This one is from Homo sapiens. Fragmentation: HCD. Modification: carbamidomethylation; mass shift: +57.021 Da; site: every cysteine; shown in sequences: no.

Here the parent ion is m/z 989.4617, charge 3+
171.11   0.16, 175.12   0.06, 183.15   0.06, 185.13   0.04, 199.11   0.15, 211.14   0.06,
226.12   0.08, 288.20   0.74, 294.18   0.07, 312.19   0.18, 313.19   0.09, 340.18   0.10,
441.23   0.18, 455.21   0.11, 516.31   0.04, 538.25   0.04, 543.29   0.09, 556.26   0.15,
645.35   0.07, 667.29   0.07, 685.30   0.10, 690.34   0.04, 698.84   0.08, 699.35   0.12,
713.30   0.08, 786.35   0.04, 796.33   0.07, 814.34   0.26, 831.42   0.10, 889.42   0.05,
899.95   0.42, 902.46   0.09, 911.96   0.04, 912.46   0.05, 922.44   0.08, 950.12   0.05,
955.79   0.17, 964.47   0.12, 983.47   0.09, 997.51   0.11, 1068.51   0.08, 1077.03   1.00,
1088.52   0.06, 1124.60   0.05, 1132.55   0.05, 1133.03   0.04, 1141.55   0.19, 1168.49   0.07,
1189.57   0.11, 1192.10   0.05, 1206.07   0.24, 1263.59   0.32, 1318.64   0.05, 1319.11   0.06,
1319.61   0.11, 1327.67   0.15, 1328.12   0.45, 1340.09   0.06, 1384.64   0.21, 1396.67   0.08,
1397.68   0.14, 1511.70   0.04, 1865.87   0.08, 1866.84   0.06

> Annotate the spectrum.
175.12 = y1, 288.20 = y2, 516.31 = y4, 645.35 = y5, 831.42 = y7, 902.46 = y8, 1088.52 = y10, 1189.57 = y11, 899.95 = y16(2+), 964.47 = y17(2+), 1077.03 = y19(2+), 1141.55 = y20(2+), 1206.07 = y21(2+), 1263.59 = y22(2+), 1384.64 = y24(2+), 199.11 = b2, 312.19 = b3, 441.23 = b4, 556.26 = b5, 685.30 = b6, 814.34 = b7, 1168.49 = b10, 889.42 = b15(2+), 1340.09 = b24(2+), 1068.51 = y19-17(2+), 1132.55 = y20-18(2+), 1133.03 = y20-17(2+), 1319.11 = y23-18(2+), 294.18 = b3-18, 538.25 = b5-18, 667.29 = b6-18, 796.33 = b7-18, 171.11 = a2, 786.35 = a7, 983.47 = prec-18(3+), 183.15 = int(PL-28), 211.14 = int(PL), 226.12 = int(PQ), 340.18 = int(PLE), 455.21 = int(PLED), 713.30 = int(PLEDEE), 1319.61 = y23-18(2+)+i

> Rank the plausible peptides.
TPLEDEEPQEPNRLETGEAGEELDLR
Probability correct: 95%